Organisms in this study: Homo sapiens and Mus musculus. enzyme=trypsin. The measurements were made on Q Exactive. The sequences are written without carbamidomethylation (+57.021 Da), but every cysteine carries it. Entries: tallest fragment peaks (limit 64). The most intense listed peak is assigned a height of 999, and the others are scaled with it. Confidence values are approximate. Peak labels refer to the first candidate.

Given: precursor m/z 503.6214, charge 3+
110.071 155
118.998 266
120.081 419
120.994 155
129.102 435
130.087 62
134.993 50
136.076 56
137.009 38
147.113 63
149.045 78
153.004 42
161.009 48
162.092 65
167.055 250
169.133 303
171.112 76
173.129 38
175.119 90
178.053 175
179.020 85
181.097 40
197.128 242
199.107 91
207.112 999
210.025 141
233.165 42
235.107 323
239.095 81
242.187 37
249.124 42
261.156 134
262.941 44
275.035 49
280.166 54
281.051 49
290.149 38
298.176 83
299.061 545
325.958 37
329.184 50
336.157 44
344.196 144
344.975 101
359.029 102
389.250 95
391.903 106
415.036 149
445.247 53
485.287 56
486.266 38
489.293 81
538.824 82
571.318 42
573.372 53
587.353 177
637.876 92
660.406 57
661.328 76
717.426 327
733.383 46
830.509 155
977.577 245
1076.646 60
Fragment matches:
- y1 +K, 147.11
- y2 +N, 261.16
- y3 +K, 389.25
- y5 +AL, 573.37
- y6 +S, 660.41
- y7 +G, 717.43
- y8 +L, 830.51
- y9 +F, 977.58
- y9++, 489.29
- y10 +V, 1076.65
- y10++, 538.82
- y11++ +P, 587.35
- y11+++, 391.90
- y12++ +T, 637.88
- b2 +SF, 235.11
- b3 +T, 336.16
- y1-H2O, 129.10
- y1-NH3, 130.09
- b6-H2O, 661.33
- a2, 207.11
- int(PV-CO), 169.13
- int(LG), 171.11
- int(TP-H2O), 181.10
- int(PV), 197.13
- int(TP), 199.11
- int(LK), 242.19
- int(FT), 249.12
- int(TPV-H2O), 280.17
- int(TPV), 298.18
- int(LGSA), 329.18
- int(PVF), 344.20
- int(FTPV), 445.25
- F immonium, 120.08
Best candidate: SFTPVFLGSALKNK (firm)
Modified residues: none
Chemical formula: C71H113N17O19
Precursor error: +1.7 ppm
Explained intensity: 63%
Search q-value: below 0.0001
Residues whose order the peaks leave open: S1-F2, A10-L11